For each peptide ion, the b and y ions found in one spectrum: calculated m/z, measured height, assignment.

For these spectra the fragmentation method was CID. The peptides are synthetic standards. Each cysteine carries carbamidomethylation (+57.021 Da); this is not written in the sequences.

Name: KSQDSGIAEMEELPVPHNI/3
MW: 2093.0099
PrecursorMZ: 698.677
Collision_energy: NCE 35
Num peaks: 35
338.692 11 y6++
383.204 2 y3
395.235 3 y7++
458.722 2 b9++
459.220 2 b4
459.756 1 y8++
480.257 35 y4
524.242 3 b10++
546.252 1 b5
579.325 6 y5
588.764 6 b11++
589.797 4 y10++
603.273 2 b6
653.285 20 b12++
654.319 13 y11++
676.378 100 y6
689.837 13 y12++
709.827 14 b13++
716.357 4 b7
758.353 7 b14++
787.394 3 b8
789.462 7 y7
807.888 66 b15++
856.414 2 b16++
916.437 5 b9
918.504 5 y8
924.943 4 b17++
939.949 3 y17++
981.965 5 b18++
983.465 2 y18++
1047.547 3 y9
1176.520 1 b11
1178.587 1 y10
1305.563 3 b12
1418.647 5 b13

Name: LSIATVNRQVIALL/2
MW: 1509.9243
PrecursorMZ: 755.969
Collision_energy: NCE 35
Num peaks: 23
245.186 2 y2
316.223 3 y3
428.256 2 b8++
429.307 5 y4
528.376 4 y5
541.819 5 b10++
563.851 2 y10++
585.361 2 b6
598.362 14 b11++
599.369 2 y11++
633.880 100 b12++
656.434 3 y6
690.422 40 b13++
699.404 4 b7
855.505 3 b8
926.578 2 y8
983.563 2 b9
1025.647 2 y9
1082.632 13 b10
1126.694 1 y10
1195.716 17 b11
1197.731 2 y11
1266.753 8 b12

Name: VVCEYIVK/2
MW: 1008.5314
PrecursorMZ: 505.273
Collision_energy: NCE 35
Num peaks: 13
147.113 1 y1
199.144 22 b2
246.181 3 y2
359.265 7 y3
406.205 23 y6++
455.739 12 y7++
488.217 3 b4
522.329 3 y4
651.371 13 y5
764.365 4 b6
811.402 100 y6
863.433 5 b7
910.470 3 y7

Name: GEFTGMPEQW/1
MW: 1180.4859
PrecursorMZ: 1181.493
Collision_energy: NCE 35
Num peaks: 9
559.251 100 y4
623.249 7 b6
690.292 6 y5
720.302 1 b7
747.313 6 y6
848.361 8 y7
849.345 11 b8
977.403 39 b9
995.429 15 y8

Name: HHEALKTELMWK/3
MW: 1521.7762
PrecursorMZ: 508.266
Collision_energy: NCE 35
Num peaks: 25
202.587 2 b3++
275.125 28 b2
294.648 2 b5++
333.192 21 y2
358.696 19 b6++
404.168 30 b3
409.219 21 b7++
464.233 23 y3
468.255 21 y7++
473.741 19 b8++
475.205 19 b4
524.797 7 y8++
530.283 9 b9++
560.315 37 y9++
577.317 37 y4
588.289 88 b5
595.803 14 b10++
624.836 47 y10++
688.843 26 b11++
693.366 100 y11++
706.359 28 y5
716.384 32 b6
807.407 61 y6
817.432 4 b7
935.502 9 y7

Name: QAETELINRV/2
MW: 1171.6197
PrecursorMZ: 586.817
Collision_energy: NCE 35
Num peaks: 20
200.103 6 b2
274.187 13 y2
329.146 11 b3
372.224 2 y6++
388.230 100 y3
422.748 5 y7++
430.193 3 b4
487.269 13 y8++
501.314 86 y4
522.788 1 y9++
528.278 100 b9++
559.236 14 b5
614.398 66 y5
672.320 10 b6
743.441 22 y6
785.404 10 b7
844.489 22 y7
899.447 3 b8
973.531 21 y8
1044.568 1 y9

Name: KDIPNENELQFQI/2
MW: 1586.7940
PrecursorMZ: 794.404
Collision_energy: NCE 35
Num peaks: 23
244.129 2 b2
260.160 4 y2
357.213 22 b3
407.229 14 y3
527.264 1 b9++
535.287 7 y4
568.309 3 b5
591.293 6 b10++
648.372 8 y5
664.828 16 b11++
697.352 14 b6
728.857 100 b12++
777.414 15 y6
811.394 5 b7
891.457 6 y7
940.437 16 b8
1020.500 2 y8
1053.521 28 b9
1134.543 1 y9
1181.580 55 b10
1231.595 36 y10
1328.648 29 b11
1344.679 2 y11

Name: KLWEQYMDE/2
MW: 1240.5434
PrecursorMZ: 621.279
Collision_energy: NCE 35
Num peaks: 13
242.186 2 b2
263.087 27 y2
394.128 7 y3
428.266 9 b3
490.239 5 b7++
547.752 100 b8++
557.191 25 y4
685.250 21 y5
814.292 7 y6
848.430 15 b6
979.471 43 b7
1000.372 4 y7
1094.498 27 b8

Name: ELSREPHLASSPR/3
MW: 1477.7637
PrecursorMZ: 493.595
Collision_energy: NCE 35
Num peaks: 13
359.204 2 y3
384.212 8 y7++
425.214 28 b7++
432.738 100 y8++
446.236 16 y4
481.756 19 b8++
517.273 49 y5
615.310 47 b5
618.826 13 y11++
630.357 34 y6
675.368 1 y12++
712.362 1 b6
849.421 3 b7